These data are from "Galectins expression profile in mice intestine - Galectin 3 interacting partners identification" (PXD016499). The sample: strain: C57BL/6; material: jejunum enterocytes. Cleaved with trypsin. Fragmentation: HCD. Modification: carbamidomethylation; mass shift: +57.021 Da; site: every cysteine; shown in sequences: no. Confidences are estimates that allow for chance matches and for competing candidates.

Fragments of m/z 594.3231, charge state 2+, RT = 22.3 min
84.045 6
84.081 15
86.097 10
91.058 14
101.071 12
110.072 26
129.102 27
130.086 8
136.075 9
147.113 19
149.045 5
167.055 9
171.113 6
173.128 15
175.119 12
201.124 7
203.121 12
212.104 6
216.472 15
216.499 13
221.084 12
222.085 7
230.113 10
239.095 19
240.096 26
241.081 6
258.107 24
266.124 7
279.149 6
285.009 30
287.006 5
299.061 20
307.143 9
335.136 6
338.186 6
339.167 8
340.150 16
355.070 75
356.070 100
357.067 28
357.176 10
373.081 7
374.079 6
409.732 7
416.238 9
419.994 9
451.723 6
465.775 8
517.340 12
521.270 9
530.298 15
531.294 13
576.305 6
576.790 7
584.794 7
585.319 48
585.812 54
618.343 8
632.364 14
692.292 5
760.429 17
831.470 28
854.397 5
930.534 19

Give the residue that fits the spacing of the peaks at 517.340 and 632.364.
Difference 115.024, in line with aspartate (D) (residue mass 115.027).

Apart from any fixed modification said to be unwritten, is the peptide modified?
Modifications to report: none.

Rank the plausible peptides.
QEVAQDTLRK
Estimated probability: 99%
Not ruled out: none

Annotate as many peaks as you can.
[(147.113, "y1"), (517.340, "y4"), (632.364, "y5"), (760.429, "y6"), (831.470, "y7"), (416.238, "y7^2"), (930.534, "y8"), (465.775, "y8^2"), (530.298, "y9^2"), (258.107, "b2"), (357.176, "b3"), (521.270, "b9^2"), (129.102, "y1-H2O"), (130.086, "y1-NH3"), (240.096, "b2-H2O"), (241.081, "b2-NH3"), (339.167, "b3-H2O"), (340.150, "b3-NH3"), (101.071, "a1"), (230.113, "a2"), (585.319, "precursor-H2O^2"), (585.812, "precursor-NH3^2"), (84.045, "imm(E-H2O)"), (84.081, "imm(K-NH3)"), (86.097, "imm(L/I)")]